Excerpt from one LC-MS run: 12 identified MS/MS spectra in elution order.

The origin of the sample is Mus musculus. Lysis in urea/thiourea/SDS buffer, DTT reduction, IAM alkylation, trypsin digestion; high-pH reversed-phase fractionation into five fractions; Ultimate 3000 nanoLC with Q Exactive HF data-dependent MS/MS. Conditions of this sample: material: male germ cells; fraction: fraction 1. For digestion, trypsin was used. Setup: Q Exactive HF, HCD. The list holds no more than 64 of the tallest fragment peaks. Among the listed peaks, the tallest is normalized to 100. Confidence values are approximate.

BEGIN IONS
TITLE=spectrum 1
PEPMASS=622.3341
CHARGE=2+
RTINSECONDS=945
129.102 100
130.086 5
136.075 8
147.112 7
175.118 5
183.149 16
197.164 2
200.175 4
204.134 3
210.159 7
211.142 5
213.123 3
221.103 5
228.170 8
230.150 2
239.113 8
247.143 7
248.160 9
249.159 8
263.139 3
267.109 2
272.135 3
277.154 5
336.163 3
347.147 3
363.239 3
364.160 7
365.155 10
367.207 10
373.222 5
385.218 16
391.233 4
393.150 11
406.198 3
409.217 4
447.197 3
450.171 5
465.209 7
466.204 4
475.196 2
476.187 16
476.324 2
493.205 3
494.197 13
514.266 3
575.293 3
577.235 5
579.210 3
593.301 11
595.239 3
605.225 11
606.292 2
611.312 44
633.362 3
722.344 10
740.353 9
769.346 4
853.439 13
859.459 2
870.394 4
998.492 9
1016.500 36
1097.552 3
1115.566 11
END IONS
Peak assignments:
147.112,y1
248.160,y2
385.218,y3
514.266,y4
611.312,y5
740.353,y6
853.439,y7
1016.500,y8
1115.566,y9
228.170,b2
391.233,b3
633.362,b5
859.459,b7
1097.552,b9
129.102,y1-H2O
130.086,y1-NH3
230.150,y2-H2O
367.207,y3-H2O
593.301,y5-H2O
722.344,y6-H2O
998.492,y8-H2O
210.159,b2-H2O
211.142,b2-NH3
373.222,b3-H2O
200.175,a2
363.239,a3
221.103,int(HT-H2O)
239.113,int(HT)
249.159,int(YL-CO)
263.139,int(VY)
267.109,int(EH)
277.154,int(YL)
364.160,int(PEH)
406.198,int(YLE)
465.209,int(PEHT)
493.205,int(EPEH)
136.075,immonium Y
Putative IDs:
* KVYLEPEHTK - almost certain, 99%
Precursor mass error: -5.8 ppm; From protein: MOB kinase activator 2 (Mob2, Q8VI63); Neutral mass: 1242.654 Da

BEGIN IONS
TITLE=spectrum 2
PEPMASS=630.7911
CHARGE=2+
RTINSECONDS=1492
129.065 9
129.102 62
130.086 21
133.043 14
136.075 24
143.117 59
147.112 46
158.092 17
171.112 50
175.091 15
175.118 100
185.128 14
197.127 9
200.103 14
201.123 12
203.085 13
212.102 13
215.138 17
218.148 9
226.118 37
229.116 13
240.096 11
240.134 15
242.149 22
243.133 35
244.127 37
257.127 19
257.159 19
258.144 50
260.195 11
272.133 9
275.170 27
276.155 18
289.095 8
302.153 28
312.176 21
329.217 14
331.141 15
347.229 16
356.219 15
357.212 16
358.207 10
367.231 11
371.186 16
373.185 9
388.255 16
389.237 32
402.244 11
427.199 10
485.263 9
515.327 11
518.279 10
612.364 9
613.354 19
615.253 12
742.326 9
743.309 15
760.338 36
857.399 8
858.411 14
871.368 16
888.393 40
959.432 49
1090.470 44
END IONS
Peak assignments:
175.118,y1
760.338,y6
888.393,y7
959.432,y8
1090.470,y9
171.112,b2
302.153,b3
373.185,b4
158.092,y1-NH3
272.133,y2-H2O
615.253,y5-NH3
742.326,y6-H2O
743.309,y6-NH3
871.368,y7-NH3
143.117,a2
331.141,int(MAQ)
Putative IDs:
* AVMAQQPNMDR - almost certain, 99%
Precursor mass error: -5.9 ppm; From protein: Nonsense-mediated mRNA decay factor SMG7 (Smg7, Q5RJH6); Neutral mass: 1259.568 Da

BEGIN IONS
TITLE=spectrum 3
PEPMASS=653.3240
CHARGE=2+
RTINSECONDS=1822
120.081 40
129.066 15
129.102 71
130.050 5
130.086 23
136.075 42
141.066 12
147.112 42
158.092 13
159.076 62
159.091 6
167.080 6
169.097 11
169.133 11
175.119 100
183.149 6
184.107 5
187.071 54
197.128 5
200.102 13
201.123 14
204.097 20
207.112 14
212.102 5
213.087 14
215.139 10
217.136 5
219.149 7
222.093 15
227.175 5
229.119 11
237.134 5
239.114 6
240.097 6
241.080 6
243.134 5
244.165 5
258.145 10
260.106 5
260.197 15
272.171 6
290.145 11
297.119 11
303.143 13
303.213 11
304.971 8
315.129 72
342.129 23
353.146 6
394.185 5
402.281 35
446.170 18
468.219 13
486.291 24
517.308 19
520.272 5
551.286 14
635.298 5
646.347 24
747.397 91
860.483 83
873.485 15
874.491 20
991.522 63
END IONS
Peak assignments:
175.119,y1
303.213,y2
402.281,y3
517.308,y4
646.347,y5
747.397,y6
860.483,y7
991.522,y8
187.071,b2
315.129,b3
446.170,b4
158.092,y1-NH3
551.286,y9-H2O²⁺
297.119,b3-H2O
159.076,a2
197.128,int(LT-H2O)
200.102,int(AQ)
215.139,int(LT)
260.106,int(QM)
Putative IDs:
* DAQMLTEDVKR - almost certain, 99%
Precursor mass error: -4.6 ppm; From protein: Transcription elongation factor SPT6 (Supt6h, Q62383); Neutral mass: 1304.633 Da

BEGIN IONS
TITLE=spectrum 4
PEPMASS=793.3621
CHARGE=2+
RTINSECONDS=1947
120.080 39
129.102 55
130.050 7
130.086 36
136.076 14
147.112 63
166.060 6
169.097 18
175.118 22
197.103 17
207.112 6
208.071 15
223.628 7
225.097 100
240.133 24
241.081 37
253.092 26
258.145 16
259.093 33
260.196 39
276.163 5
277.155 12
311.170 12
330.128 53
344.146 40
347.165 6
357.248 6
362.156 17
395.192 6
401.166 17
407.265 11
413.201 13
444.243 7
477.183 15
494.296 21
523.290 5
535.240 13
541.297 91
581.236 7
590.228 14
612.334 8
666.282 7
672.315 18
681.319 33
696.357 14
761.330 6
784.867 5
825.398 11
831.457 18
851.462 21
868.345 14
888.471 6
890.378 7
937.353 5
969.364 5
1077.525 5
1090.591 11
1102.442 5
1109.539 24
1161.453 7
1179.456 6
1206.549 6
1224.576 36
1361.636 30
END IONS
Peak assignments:
147.112,y1
260.196,y2
407.265,y3
494.296,y4
696.357,y6
825.398,y7
413.201,y7²⁺
1109.539,y10
1224.576,y11
1361.636,y12
681.319,y12²⁺
225.097,b2
362.156,b3
477.183,b4
761.330,b7
890.378,b8
1179.456,b11
590.228,b11²⁺
129.102,y1-H2O
130.086,y1-NH3
1206.549,y11-H2O
672.315,y12-H2O²⁺
344.146,b3-H2O
1161.453,b11-H2O
581.236,b11-H2O²⁺
197.103,a2
253.092,int(HD)
120.080,immonium F
Putative IDs:
* SHHDGNLESDSFLK - almost certain, 99%
Precursor mass error: -4.5 ppm; From protein: Protein SON (Son, Q9QX47); Neutral mass: 1584.710 Da

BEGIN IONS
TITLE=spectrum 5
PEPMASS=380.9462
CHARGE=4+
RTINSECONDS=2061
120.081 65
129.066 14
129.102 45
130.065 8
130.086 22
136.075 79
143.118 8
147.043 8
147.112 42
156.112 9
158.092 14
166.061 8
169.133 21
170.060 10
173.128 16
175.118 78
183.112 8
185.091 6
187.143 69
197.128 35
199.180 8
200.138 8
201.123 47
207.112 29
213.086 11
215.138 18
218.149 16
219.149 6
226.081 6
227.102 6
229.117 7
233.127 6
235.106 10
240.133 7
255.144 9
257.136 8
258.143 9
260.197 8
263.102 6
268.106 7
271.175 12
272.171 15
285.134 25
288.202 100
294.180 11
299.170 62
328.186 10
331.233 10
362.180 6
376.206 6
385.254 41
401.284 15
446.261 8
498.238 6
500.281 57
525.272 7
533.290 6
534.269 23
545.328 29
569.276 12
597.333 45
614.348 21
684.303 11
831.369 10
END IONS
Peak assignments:
175.118,y1
288.202,y2
401.284,y3
129.102,b2²⁺
385.254,b3
500.281,b4
158.092,y1-NH3
271.175,y2-NH3
120.081,immonium F
Putative IDs:
* KKQDFDENDILR - almost certain, 99%
Precursor mass error: -4.8 ppm; From protein: Eukaryotic translation initiation factor 5B (Eif5b, Q05D44); Neutral mass: 1519.756 Da
Another precursor seems to contribute: IPVFDAGHER, charge 3, m/z 380.86; its peaks: y4 498.238, y5 569.276, y6 684.303, y7 831.369

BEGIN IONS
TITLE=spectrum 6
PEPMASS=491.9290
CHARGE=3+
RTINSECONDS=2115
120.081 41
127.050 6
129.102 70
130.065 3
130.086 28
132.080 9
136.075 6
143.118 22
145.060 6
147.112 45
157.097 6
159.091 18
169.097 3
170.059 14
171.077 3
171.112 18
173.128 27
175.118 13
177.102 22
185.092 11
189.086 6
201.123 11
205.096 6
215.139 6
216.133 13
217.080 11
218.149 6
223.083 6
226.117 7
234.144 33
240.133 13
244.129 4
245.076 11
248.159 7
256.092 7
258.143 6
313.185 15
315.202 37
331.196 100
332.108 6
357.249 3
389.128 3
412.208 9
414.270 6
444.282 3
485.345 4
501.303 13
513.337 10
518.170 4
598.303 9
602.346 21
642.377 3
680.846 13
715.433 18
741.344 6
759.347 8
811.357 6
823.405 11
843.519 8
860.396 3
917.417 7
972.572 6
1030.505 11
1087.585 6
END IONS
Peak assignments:
147.112,y1
234.144,y2
331.196,y3
444.282,y4
501.303,y5
602.346,y6
715.433,y7
843.519,y8
972.572,y9
1087.585,y10
680.846,y13²⁺
171.112,b2
258.143,b3
759.347,b7
1030.505,b10
129.102,y1-H2O
130.086,y1-NH3
216.133,y2-H2O
313.185,y3-H2O
157.097,y3-H2O²⁺
240.133,b3-H2O
741.344,b7-H2O
143.118,a2
127.050,int(GS-H2O)
145.060,int(GS)
185.092,int(PS)
189.086,int(SE-CO)
215.139,int(LT)
217.080,int(SE)
245.076,int(ED)
332.108,int(SED)
389.128,int(GSED)
Putative IDs:
* IGSEDEKLTGLPSK - almost certain, 99%
Precursor mass error: -4.8 ppm; From protein: Tyrosine-protein phosphatase non-receptor type 2 (Ptpn2, Q06180); Neutral mass: 1472.765 Da

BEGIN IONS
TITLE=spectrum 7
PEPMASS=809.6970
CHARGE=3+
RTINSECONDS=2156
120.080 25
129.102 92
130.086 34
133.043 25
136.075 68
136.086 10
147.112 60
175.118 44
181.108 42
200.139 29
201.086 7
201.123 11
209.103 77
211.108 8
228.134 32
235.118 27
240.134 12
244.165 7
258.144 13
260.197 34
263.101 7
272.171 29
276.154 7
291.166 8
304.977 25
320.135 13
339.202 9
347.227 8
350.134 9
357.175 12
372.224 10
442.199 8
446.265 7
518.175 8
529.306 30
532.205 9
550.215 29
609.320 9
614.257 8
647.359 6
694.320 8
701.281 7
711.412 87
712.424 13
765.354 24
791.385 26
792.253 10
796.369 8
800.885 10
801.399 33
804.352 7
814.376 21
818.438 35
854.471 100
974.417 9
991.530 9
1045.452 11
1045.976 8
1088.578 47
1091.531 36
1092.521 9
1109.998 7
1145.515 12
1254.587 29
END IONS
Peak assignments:
147.112,y1
276.154,y2
818.438,y6
1091.531,y9
1254.587,y10
1109.998,y18²⁺
1145.515,y19²⁺
209.103,b2
614.257,b5
701.281,b6
814.376,b7
974.417,b8
1045.452,b9
129.102,y1-H2O
130.086,y1-NH3
258.144,y2-H2O
801.399,y6-NH3
320.135,b3-H2O
796.369,b7-H2O
181.108,a2
120.080,immonium F
133.043,immonium C(cam)
136.075,immonium Y
Putative IDs:
* HAEFESLC[+57.0215]AQYSADKREEEK - almost certain, 99%
Precursor mass error: -4.8 ppm; From protein: Lipopolysaccharide-responsive and beige-like anchor protein (Lrba, Q9ESE1); Neutral mass: 2426.069 Da

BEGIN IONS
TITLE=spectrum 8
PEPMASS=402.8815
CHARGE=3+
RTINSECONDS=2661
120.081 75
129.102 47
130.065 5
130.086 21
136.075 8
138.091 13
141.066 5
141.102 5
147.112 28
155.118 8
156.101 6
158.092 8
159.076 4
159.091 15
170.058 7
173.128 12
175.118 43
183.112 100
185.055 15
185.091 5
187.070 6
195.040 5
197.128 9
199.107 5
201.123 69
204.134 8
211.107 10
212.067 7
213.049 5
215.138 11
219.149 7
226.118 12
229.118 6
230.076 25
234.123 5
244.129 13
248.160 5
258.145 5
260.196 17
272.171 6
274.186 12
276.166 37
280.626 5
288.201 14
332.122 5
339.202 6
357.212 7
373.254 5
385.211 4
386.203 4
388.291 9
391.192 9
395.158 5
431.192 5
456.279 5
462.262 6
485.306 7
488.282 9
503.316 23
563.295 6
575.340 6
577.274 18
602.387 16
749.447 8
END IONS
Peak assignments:
147.112,y1
260.196,y2
388.291,y3
503.316,y4
602.387,y5
749.447,y6
229.118,b2
129.102,y1-H2O
130.086,y1-NH3
485.306,y4-H2O
211.107,b2-H2O
201.123,a2
357.212,int(DKL)
456.279,int(VDKL)
120.081,immonium F
Putative IDs:
* EVDNFVDKLK - almost certain, 99%
Precursor mass error: -5.4 ppm; From protein: Coatomer subunit delta (Arcn1, Q5XJY5); Neutral mass: 1205.623 Da

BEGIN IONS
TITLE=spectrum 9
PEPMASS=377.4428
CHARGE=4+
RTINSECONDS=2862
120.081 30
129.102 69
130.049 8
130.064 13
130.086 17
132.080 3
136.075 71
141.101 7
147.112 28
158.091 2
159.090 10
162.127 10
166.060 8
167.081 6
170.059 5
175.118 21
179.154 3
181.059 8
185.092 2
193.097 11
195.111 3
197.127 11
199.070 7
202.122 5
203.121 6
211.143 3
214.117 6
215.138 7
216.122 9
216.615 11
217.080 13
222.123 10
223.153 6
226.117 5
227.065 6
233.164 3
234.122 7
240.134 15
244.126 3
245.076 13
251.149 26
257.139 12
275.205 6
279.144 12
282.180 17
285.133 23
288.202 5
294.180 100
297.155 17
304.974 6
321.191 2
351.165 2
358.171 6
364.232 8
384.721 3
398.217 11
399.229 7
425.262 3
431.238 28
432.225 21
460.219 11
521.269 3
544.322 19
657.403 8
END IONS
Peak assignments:
147.112,y1
294.180,y2
431.238,y3
216.122,y3²⁺
544.322,y4
657.403,y5
129.102,y1-H2O
130.086,y1-NH3
384.721,y6-H2O²⁺
240.134,b2-NH3
120.081,b2-H2O²⁺
297.155,b3-NH3
460.219,b4-NH3
217.080,int(ED-CO)
223.153,int(LH-CO)
227.065,int(ED-H2O)
245.076,int(ED)
251.149,int(LH)
257.139,int(HF-CO)
285.133,int(HF)
364.232,int(ILH)
398.217,int(LHF)
136.075,immonium Y
Putative IDs:
* QKGYEDEILHFK - highly likely, 90%
Precursor mass error: -6.2 ppm; From protein: DNA repair protein RAD50 (Rad50, P70388); Neutral mass: 1505.742 Da

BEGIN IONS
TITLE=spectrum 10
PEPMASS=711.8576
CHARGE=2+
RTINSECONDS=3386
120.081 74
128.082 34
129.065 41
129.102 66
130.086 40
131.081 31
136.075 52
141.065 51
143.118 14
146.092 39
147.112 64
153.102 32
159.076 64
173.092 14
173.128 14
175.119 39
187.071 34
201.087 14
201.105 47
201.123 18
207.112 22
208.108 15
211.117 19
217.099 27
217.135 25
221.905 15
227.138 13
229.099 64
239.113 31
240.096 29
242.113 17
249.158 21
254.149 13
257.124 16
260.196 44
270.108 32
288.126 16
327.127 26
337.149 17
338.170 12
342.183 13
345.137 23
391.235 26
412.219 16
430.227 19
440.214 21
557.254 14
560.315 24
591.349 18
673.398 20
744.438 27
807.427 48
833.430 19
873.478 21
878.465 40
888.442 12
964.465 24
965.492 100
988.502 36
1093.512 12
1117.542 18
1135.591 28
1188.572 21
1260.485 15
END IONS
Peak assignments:
147.112,y1
260.196,y2
391.235,y3
591.349,y5
807.427,y7
878.465,y8
965.492,y9
1135.591,y11
159.076,b2
345.137,b4
129.102,y1-H2O
130.086,y1-NH3
141.065,b2-H2O
270.108,b3-H2O
327.127,b4-H2O
440.214,b5-H2O
131.081,a2
Putative IDs:
* GTEGLSASESLMLK - almost certain, 99%
Precursor mass error: -4.6 ppm; From protein: E3 ubiquitin-protein ligase MYCBP2 (Mycbp2, Q7TPH6); Neutral mass: 1421.701 Da

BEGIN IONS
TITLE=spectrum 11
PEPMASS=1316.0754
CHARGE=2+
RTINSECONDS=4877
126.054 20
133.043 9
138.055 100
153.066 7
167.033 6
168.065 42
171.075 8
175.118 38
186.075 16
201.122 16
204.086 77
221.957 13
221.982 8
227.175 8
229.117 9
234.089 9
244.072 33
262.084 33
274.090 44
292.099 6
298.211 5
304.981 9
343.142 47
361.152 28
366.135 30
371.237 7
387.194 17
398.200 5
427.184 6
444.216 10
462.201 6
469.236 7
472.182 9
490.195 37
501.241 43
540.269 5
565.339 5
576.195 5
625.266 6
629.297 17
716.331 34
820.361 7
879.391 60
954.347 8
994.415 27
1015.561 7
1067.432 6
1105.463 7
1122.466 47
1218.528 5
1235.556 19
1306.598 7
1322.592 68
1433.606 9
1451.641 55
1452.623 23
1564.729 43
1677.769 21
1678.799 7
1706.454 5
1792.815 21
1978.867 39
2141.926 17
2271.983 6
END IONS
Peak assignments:
175.118,y1
387.194,y3
444.216,y4
501.241,y5
629.297,y6
716.331,y7
879.391,y8
994.415,y9
1122.466,y10
1235.556,y11
1322.592,y12
1451.641,y13
1564.729,y14
1792.815,y16
1978.867,y18
2141.926,y19
262.084,b2
361.152,b3
490.195,b4
954.347,b8
1067.432,b9
1105.463,y10-NH3
1218.528,y11-NH3
1433.606,y13-H2O
244.072,b2-H2O
343.142,b3-H2O
472.182,b4-H2O
133.043,a1
234.089,a2
462.201,a4
201.122,int(TV)
227.175,int(LL)
229.117,int(VE)
Putative IDs:
* C[+57.0215]TVEYGEDLLESIQDYSQGGPDR - almost certain, 99%
Precursor mass error: -3.0 ppm; From protein: DNA (cytosine-5)-methyltransferase 1 (Dnmt1, P13864); Neutral mass: 2630.136 Da

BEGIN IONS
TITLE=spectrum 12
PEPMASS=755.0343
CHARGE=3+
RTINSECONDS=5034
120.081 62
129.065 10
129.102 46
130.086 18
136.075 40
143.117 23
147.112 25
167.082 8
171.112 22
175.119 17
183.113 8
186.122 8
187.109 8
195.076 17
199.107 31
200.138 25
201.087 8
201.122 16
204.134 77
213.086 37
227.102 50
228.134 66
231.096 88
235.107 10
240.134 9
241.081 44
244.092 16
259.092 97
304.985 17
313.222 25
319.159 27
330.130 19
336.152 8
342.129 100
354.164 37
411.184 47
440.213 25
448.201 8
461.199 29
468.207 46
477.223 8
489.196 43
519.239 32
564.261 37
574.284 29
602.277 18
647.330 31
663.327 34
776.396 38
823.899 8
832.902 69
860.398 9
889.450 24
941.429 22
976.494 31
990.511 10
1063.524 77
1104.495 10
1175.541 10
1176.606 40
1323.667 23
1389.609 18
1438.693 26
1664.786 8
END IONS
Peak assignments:
147.112,y1
204.134,y2
319.159,y3
448.201,y4
519.239,y5
647.330,y6
889.450,y8
976.494,y9
1063.524,y10
1176.606,y11
1323.667,y12
1438.693,y13
1664.786,y15
832.902,y15²⁺
259.092,b2
129.102,y1-H2O
130.086,y1-NH3
186.122,y2-H2O
187.109,y2-NH3
823.899,y15-H2O²⁺
241.081,b2-H2O
354.164,b3-H2O
411.184,b4-H2O
468.207,b5-H2O
231.096,a2
143.117,int(LG-CO)
171.112,int(LG)
183.113,int(LS-H2O)
199.107,int(PE-CO)
200.138,int(KA)
201.087,int(AE)
201.122,int(LS)
227.102,int(PE)
228.134,int(LGG)
342.129,int(PED)
489.196,int(PEDF)
602.277,int(PEDFL)
120.081,immonium F
Putative IDs:
* EELGGLPEDFLSSLEKAEDGK - almost certain, 99%
Precursor mass error: -4.1 ppm; From protein: Thimet oligopeptidase (Thop1, Q8C1A5); Neutral mass: 2262.081 Da